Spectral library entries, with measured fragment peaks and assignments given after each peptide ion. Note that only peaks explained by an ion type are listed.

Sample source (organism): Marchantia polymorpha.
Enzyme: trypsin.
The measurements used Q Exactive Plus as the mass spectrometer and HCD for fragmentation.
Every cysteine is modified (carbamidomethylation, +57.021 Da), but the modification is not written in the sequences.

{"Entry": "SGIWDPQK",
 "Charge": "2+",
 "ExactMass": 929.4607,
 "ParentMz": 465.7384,
 "mz": [101.071, 117.066, 129.102, 130.086, 145.060, 147.112, 159.090, 258.144, 372.223, 487.250, 673.328, 786.411, 843.430],
 "I": [8, 7, 51, 18, 13, 31, 19, 13, 100, 19, 58, 6, 6],
 "ion": ["imm(Q)", "a2", "y1-H2O", "y1-NH3", "b2", "y1", "imm(W)", "b3", "y3", "y4", "y5", "y6", "y7"]}
Est. probability: 99%

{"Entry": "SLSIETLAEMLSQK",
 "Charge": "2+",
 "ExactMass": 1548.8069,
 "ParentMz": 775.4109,
 "mz": [102.055, 129.102, 130.086, 147.112, 173.128, 201.123, 215.139, 216.097, 243.133, 257.159, 258.144, 270.144, 275.170, 288.155, 312.156, 326.171, 330.165, 344.184, 362.201, 383.229, 395.192, 431.211, 457.272, 475.287, 606.327, 613.316, 631.325, 735.370, 766.401, 788.388, 806.405, 919.491, 1020.535, 1149.578, 1262.667, 1349.696],
 "I": [3, 6, 5, 13, 100, 64, 6, 3, 7, 4, 5, 36, 7, 36, 4, 4, 8, 3, 37, 14, 4, 5, 4, 16, 20, 3, 4, 27, 4, 6, 63, 31, 56, 66, 14, 29],
 "ion": ["imm(E)", "y1-H2O", "y1-NH3", "y1", "a2", "b2", "internal TL", "internal SQ", "internal IE", "y2-H2O", "y2-NH3", "b3-H2O", "y2", "b3", "internal SIE-H2O", "internal IET-H2O", "internal SIE", "internal IET", "y3", "b4-H2O", "y7-NH3^2+", "internal SIET", "y4-H2O", "y4", "y5", "b6-H2O", "b6", "y6", "prec-H2O^2+", "y7-H2O", "y7", "y8", "y9", "y10", "y11", "y12"]}
Est. probability: 99%

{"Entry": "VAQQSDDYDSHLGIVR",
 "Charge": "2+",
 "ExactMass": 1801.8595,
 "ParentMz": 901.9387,
 "mz": [101.071, 143.117, 171.112, 175.119, 200.102, 213.159, 257.123, 274.186, 299.171, 427.232, 444.292, 557.376, 688.824, 689.332, 694.428, 744.336, 752.852, 781.466, 807.878, 808.380, 843.895, 852.401, 892.920, 893.422, 896.497, 1059.545, 1174.574, 1359.586, 1376.639],
 "I": [53, 11, 28, 58, 12, 14, 33, 29, 36, 10, 55, 37, 12, 16, 20, 23, 24, 52, 52, 100, 9, 18, 18, 32, 39, 36, 28, 16, 81],
 "ion": ["imm(Q)", "a2", "b2", "y1", "internal AQ", "internal IV", "internal QQ", "y2", "b3", "b4", "y4", "y5", "y12^2+", "y12^2+ isotope", "y6", "y13-NH3^2+", "y13^2+", "y7", "y14-H2O^2+", "y14-H2O^2+ isotope", "y15-NH3^2+", "y15^2+", "prec-H2O^2+", "prec-NH3^2+", "y8", "y9", "y10", "b12", "y12"]}
Est. probability: 99%